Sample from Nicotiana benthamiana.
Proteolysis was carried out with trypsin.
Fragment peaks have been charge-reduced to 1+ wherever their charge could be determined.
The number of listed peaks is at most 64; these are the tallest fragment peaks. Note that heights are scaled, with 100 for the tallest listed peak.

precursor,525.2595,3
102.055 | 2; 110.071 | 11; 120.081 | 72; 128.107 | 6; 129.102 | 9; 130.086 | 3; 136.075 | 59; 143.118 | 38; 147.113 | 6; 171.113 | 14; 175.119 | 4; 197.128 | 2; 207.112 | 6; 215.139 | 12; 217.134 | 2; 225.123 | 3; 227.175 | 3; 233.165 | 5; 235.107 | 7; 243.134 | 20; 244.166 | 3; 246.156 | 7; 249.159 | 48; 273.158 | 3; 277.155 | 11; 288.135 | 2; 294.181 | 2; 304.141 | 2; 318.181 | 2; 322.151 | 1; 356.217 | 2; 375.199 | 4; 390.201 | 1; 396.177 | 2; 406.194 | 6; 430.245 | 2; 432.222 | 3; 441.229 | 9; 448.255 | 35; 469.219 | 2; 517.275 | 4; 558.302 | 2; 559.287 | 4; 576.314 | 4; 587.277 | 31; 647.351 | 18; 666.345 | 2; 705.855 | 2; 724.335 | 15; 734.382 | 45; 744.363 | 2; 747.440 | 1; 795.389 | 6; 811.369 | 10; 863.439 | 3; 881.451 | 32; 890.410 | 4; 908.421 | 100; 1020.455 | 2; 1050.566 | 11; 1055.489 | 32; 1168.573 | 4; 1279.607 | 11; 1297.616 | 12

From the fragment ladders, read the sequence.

Converting the precursor at m/z 525.2595 (3+) to neutral mass gives 1572.757 Da.

Starting from water plus a proton (19.018), the y series reads from the C-terminus:
y1 175.119: +156.101 = R
y2 246.156: +71.037 = A
y3 375.199: +129.043 = E
y5 587.277: +212.078 = a gap consistent with D + P
y6 724.335: +137.058 = H
y7 811.369: +87.034 = S
y8 908.421: +97.052 = P
y9 1055.489: +147.068 = F
y10 1168.573: +113.084 = L/I
y11 1297.616: +129.043 = E
Subtracting the last y ion from MH+: 276.15 = a gap consistent with L/I + Y

Start at 1.007 (a proton) and follow the b series from the N-terminus:
b2 277.155: +276.148 = a gap consistent with L/I + Y
b3 406.194: +129.039 = E
b5 666.345: +260.151 = a gap consistent with F + L/I

Partial sequence: <276.148>ELFPSH<212.078>EAR. Leu and Ile weigh the same, so both are written L.

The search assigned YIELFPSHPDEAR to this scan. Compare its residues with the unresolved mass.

YI accounts for the 276.148 gap (calc. 276.147).
PD accounts for the 212.078 gap (calc. 212.080).
The whole peptide comes to 1572.757 Da, against 1572.757 measured.

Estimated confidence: confident
Peak assignments: 102.055 is immonium E, 110.071 is immonium H, 120.081 is immonium F, 136.075 is immonium Y, 175.119 is y1, 215.139 is internal IE-CO, 225.123 is internal IE-H2O, 243.134 is internal IE, 246.156 is y2, 249.159 is a2, 277.155 is b2, 304.141 is internal PSH-H2O, 322.151 is internal PSH, 356.217 is internal IEL, 375.199 is y3, 390.201 is internal ELF, 406.194 is b3, 469.219 is internal FPSH, 587.277 is y5, 666.345 is b5, 705.855 is y12 2+, 724.335 is y6, 811.369 is y7, 890.410 is y8-H2O, 908.421 is y8, 1055.489 is y9, 1168.573 is y10, 1279.607 is y11-H2O, 1297.616 is y11